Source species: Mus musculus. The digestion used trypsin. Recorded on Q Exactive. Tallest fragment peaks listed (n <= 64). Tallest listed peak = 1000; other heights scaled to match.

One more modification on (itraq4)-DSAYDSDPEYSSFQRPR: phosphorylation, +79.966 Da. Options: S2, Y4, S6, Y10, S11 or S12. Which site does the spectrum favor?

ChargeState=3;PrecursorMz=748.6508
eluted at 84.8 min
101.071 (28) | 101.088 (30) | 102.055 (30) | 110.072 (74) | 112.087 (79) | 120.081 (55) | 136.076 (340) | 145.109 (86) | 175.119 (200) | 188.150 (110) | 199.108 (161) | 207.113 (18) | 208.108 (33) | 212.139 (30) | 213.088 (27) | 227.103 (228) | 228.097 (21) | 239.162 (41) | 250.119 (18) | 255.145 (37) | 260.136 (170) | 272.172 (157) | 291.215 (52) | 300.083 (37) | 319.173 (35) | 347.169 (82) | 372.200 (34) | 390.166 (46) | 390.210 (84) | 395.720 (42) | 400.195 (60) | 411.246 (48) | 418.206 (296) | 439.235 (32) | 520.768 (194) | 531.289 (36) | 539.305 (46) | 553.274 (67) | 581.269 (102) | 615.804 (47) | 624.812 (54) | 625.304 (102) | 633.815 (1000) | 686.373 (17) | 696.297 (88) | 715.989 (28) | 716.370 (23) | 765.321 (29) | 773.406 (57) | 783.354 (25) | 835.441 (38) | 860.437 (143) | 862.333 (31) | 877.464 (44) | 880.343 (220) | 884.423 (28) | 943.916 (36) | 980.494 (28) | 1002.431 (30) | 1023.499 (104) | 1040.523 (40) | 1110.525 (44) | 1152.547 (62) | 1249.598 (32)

The ions b4 at 581.269 and b5 at 696.297 fit S6 and not Y4. The ions b3 at 418.206, b4 at 581.269 and b5 at 696.297 fit S6 and not S2. The modification must be on S6, not on Y10, to fit y8(2+) at 520.768, y10(2+) at 633.815 and y8 at 1040.523. Site: S6. Peptide: (itraq4)-DSAYDS(ph)DPEYSSFQRPR.

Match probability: 0.99
Identified fragments:
- 101.071: imm. Q
- 102.055: imm. E
- 112.087: imm. R-NH3
- 120.081: imm. F
- 136.076: imm. Y
- 145.109: whole tag
- 175.119: y1
- 199.108: internal-PE-CO
- 213.088: internal-DP
- 227.103: internal-PE
- 255.145: y2-NH3
- 260.136: b1
- 272.172: y2
- 319.173: a2
- 347.169: b2
- 390.166: internal-PEY
- 390.210: a3
- 395.720: y6(2+)
- 400.195: b3-H2O
- 411.246: y3-NH3
- 418.206: b3
- 439.235: y7(2+)
- 520.768: y8(2+)
- 539.305: y4-NH3
- 553.274: a4
- 581.269: b4
- 624.812: y10-H2O(2+)
- 625.304: y10-NH3(2+)
- 633.815: y10(2+)
- 686.373: y5-NH3
- 696.297: b5
- 715.989: prec-H3PO4(3+)
- 765.321: b6-H3PO4
- 773.406: y6-NH3
- 783.354: y13-H3PO4(2+)
- 860.437: y7-NH3
- 877.464: y7
- 880.343: b7-H3PO4
- 943.916: y16-H3PO4(2+)
- 1023.499: y8-NH3
- 1040.523: y8
- 1152.547: y9-NH3
- 1249.598: y10-NH3